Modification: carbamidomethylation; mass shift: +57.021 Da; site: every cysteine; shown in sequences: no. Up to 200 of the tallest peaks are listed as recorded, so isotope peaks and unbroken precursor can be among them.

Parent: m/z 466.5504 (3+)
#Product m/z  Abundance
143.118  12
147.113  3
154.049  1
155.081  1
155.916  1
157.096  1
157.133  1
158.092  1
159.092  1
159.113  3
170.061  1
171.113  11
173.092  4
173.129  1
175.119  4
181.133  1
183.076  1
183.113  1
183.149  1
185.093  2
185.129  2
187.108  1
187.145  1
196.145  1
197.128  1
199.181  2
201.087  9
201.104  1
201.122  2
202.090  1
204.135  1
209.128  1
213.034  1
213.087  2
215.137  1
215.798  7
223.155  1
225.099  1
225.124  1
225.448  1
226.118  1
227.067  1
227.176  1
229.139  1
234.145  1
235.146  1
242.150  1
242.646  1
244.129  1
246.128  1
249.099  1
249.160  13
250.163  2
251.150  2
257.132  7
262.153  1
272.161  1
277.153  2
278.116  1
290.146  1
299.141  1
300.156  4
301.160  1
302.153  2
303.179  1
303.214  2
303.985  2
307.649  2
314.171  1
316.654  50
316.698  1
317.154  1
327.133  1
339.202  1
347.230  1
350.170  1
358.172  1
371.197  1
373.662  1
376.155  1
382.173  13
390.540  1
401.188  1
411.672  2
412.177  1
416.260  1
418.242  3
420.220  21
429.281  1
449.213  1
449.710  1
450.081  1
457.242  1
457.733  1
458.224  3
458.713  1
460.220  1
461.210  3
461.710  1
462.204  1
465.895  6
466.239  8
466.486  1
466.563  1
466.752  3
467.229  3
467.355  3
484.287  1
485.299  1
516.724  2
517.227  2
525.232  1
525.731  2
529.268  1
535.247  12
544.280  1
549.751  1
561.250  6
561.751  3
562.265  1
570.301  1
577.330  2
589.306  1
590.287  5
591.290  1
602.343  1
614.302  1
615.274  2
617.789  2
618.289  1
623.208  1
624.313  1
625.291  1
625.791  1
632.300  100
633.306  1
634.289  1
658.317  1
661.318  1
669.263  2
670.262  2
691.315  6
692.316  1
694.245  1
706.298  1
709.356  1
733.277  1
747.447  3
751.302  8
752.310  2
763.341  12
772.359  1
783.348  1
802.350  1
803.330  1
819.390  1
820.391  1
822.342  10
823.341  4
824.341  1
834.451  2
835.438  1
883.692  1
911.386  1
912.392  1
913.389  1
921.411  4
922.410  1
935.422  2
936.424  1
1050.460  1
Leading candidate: unknown
Observed mass: 1396.629 Da

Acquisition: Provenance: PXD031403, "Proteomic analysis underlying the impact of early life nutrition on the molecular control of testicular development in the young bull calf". This one is from Bos taurus. Sample conditions: material: testes parenchyma. Protein digestion was performed with trypsin. Mass spectrometer: Q Exactive. Fragmentation method: HCD.